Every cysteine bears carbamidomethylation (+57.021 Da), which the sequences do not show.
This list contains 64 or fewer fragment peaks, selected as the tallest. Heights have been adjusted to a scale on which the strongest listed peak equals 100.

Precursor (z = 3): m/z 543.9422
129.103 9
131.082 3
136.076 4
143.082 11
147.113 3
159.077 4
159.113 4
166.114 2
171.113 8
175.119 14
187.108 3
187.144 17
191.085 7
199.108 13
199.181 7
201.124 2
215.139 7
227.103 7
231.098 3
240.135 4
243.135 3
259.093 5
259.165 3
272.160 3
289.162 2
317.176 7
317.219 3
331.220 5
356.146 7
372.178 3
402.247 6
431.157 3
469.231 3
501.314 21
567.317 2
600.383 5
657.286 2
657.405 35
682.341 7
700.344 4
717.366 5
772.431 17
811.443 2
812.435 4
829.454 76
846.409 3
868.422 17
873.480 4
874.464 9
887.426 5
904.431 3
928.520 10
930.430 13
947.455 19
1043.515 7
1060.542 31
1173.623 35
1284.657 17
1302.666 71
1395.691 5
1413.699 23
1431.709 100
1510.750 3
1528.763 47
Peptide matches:
1. TPEEIITEEQERR [confident]
Modified residues: none | Precursor error: +2.6 ppm | Bond coverage: 10 of 12 | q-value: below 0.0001 | Observed mass: 1628.805 Da
Annotation:
| m/z | ion |
|---|---|
| 166.114 | y2(2+) |
| 171.113 | a2 |
| 175.119 | y1 |
| 187.144 | int. IT-28 |
| 199.108 | b2 |
| 215.139 | int. IT |
| 227.103 | int. PE |
| 231.098 | int. TE |
| 243.135 | int. EI |
| 259.093 | int. EE |
| 331.220 | y2 |
| 356.146 | int. PEE |
| 372.178 | int. EEI |
| 469.231 | int. PEEI |
| 700.344 | y5-17 |
| 717.366 | y5 |
| 846.409 | y6 |
| 930.430 | y7-17 |
| 947.455 | y7 |
| 1043.515 | y8-17 |
| 1060.542 | y8 |
| 1173.623 | y9 |
| 1284.657 | y10-18 |
| 1302.666 | y10 |
| 1413.699 | y11-18 |
| 1431.709 | y11 |
| 1510.750 | y12-18 |
| 1528.763 | y12 |

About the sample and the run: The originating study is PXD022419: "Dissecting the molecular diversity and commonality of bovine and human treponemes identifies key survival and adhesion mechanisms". Experimental condition: organism: Treponema phagedenis; material: cell pellet. The protease used was trypsin. Which instrument? Q Exactive.